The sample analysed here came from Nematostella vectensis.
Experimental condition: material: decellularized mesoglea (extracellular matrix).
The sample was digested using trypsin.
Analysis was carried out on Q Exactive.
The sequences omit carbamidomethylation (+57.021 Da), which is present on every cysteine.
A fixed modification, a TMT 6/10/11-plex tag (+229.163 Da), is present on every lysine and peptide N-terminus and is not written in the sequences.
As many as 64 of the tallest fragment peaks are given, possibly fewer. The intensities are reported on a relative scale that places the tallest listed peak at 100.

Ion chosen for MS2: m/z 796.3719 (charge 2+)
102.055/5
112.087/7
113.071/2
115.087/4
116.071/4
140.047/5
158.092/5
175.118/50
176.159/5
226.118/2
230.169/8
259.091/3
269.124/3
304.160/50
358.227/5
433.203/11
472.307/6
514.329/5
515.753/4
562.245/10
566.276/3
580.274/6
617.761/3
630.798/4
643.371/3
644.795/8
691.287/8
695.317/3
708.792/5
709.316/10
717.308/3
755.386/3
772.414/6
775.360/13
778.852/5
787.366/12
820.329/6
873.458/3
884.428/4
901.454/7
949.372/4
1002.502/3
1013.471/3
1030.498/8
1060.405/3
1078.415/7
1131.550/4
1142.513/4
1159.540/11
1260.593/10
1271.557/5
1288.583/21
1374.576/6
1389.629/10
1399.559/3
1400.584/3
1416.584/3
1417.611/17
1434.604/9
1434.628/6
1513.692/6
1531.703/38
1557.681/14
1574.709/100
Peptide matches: {"QREEEEEEER": 0.99}
Mass error: -2.0 ppm; Explained intensity: 53%; Species: Nematostella vectensis; Order not fixed by the main ion series: none
Annotated peaks: 175.118 (y1); 304.160 (y2); 433.203 (y3); 562.245 (y4); 691.287 (y5); 820.329 (y6); 949.372 (y7); 1078.415 (y8); 617.761 (y9(2+)); 358.227 (b1); 514.329 (b2); 643.371 (b3); 772.414 (b4); 901.454 (b5); 1030.498 (b6); 515.753 (b6(2+)); 1159.540 (b7); 580.274 (b7(2+)); 1288.583 (b8); 644.795 (b8(2+)); 709.316 (b9(2+)); 158.092 (y1-NH3); 1060.405 (y8-H2O); 755.386 (b4-NH3); 884.428 (b5-NH3); 1013.471 (b6-NH3); 1142.513 (b7-NH3); 1271.557 (b8-NH3); 873.458 (a5); 1002.502 (a6); 1131.550 (a7); 1260.593 (a8); 787.366 (prec-H2O(2+)); 259.091 (int EE); 102.055 (imm E); 112.087 (imm R-NH3); 230.169 (intact tag)